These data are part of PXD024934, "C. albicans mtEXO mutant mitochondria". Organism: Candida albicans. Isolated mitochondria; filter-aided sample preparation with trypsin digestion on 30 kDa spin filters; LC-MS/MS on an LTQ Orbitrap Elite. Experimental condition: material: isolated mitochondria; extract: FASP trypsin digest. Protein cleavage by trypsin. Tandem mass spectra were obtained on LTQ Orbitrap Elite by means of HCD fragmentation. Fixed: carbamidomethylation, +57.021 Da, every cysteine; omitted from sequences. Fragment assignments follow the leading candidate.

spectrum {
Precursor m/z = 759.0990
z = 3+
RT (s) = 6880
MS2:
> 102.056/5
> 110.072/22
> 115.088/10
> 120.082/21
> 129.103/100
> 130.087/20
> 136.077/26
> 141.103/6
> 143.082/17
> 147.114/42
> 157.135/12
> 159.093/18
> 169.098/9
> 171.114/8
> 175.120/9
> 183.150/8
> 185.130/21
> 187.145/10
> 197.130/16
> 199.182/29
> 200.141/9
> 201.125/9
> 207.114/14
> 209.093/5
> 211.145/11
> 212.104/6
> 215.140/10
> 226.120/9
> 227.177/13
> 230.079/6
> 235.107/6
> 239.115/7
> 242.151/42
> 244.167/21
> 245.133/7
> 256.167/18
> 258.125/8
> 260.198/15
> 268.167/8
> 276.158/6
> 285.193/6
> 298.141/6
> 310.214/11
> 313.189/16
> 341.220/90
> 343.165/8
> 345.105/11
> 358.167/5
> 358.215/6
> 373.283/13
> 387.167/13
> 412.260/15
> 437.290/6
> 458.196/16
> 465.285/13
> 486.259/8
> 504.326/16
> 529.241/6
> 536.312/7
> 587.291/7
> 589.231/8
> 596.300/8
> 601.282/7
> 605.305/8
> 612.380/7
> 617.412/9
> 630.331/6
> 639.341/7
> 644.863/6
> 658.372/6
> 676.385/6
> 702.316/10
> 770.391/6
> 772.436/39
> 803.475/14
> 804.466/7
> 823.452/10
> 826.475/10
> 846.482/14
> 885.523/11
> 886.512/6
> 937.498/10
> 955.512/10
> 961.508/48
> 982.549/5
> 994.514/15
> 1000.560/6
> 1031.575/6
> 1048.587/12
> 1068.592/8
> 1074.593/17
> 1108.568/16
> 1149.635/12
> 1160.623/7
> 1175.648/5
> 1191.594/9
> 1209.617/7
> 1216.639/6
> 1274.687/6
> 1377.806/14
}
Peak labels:
* 147.114 = y(1)
* 244.167 = y(2)
* 341.220 = y(3)
* 171.114 = y(3)++
* 412.260 = y(4)
* 256.167 = y(5)++
* 612.380 = y(6)
* 826.475 = y(8)
* 955.512 = y(9)
* 1068.592 = y(10)
* 1377.806 = y(13)
* 143.082 = b(2)
* 242.151 = b(3)
* 313.189 = b(4)
* 770.391 = b(8)
* 129.103 = y(1)-H2O
* 130.087 = y(1)-NH3
* 937.498 = y(9)-H2O
* 823.452 = b(16)-H2O++
* 115.088 = a(2)
* 285.193 = a(4)
* 268.167 = int. VAP
* 310.214 = int. PLV
* 387.167 = int. AWE
* 102.056 = immonium E
* 159.093 = immonium W
Best match: AAVAWEAAKPLVIEDVTVAPPK (confidence 0.99)
Modified residues: none
Monoisotopic mass: 2274.2624 Da
Error: +5.6 ppm
Matched intensity: 40%
Backbone bonds with an ion: 14 of 21
Protein match: S-(hydroxymethyl)glutathione dehydrogenase (FDH3, A0A1D8PU61)
Position in protein: 14-35
Organism: Candida albicans